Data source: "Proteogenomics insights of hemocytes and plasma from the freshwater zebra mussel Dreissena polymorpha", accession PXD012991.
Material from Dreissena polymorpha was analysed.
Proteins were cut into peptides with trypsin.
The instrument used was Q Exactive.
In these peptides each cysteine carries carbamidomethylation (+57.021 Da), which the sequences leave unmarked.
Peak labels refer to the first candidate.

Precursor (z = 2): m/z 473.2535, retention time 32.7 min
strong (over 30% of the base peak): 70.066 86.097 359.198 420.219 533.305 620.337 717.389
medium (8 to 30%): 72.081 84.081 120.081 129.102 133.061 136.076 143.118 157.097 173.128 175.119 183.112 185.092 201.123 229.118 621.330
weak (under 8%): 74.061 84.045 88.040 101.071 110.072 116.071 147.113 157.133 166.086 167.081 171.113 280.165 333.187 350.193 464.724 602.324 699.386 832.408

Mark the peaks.
175.119 [y1] | 333.187 [y3] | 420.219 [y4] | 533.305 [y5] | 620.337 [y6] | 717.389 [y7] | 359.198 [y7^2] | 832.408 [y8] | 229.118 [b2] | 602.324 [y6-H2O] | 350.193 [y7-H2O^2] | 201.123 [a2] | 157.097 [internal PS-CO] | 167.081 [internal PS-H2O] | 185.092 [internal PS] | 70.066 [imm. P] | 86.097 [imm. L/I] | 88.040 [imm. D]

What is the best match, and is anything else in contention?
LDPSLSASR (prob. 0.99)

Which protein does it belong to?
SH3 domain-containing protein (DPMN_194384, A0A9D3XYY4), residues 635 to 643; number of other genes with the same peptide: 1.

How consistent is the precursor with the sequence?
Theoretical m/z 473.2536; mass error -0.3 ppm.